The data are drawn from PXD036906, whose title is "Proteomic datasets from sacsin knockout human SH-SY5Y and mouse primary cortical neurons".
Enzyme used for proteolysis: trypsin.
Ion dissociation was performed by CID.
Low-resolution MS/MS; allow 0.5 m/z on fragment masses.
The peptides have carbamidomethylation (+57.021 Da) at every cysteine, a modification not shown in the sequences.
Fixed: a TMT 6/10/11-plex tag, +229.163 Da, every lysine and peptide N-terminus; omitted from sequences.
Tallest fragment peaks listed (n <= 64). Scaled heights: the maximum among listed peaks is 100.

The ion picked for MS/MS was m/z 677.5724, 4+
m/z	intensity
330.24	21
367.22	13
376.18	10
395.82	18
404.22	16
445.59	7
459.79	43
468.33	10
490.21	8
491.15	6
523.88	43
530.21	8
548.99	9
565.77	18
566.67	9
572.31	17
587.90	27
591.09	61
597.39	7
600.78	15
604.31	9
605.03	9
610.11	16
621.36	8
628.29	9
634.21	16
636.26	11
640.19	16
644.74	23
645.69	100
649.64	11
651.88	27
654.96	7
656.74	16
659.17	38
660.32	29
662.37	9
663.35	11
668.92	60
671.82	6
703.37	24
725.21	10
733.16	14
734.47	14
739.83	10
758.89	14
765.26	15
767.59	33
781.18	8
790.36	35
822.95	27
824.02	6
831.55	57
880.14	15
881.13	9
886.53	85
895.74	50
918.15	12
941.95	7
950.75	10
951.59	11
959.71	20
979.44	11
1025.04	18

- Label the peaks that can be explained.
  y3 +WER: 490.21
y5 +QD: 733.16
y10(2+): 703.37
y11(2+) +Q: 767.59
y12(2+) +Q: 831.55
y13(2+) +Q: 895.74
y13(3+): 597.39
y14(2+) +Q: 959.71
y14(3+): 640.19
y15(2+) +M: 1025.04
b1 +H: 367.22
b2 +Y: 530.21
b3(2+) +E: 330.24
b4 +M: 790.36
b4(2+): 395.82
b5(2+) +Q: 459.79
b6(2+) +Q: 523.88
b7(2+) +Q: 587.90
b8(2+) +Q: 651.88
b9(2+) +F: 725.21
b3 or b13(3+): 659.17

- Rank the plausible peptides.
  HYEMQQQQFQHLFQDWER
Match confidence: near certain

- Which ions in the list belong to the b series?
  b1, b2, b3, b4, b5, b6, b7, b8 and b9.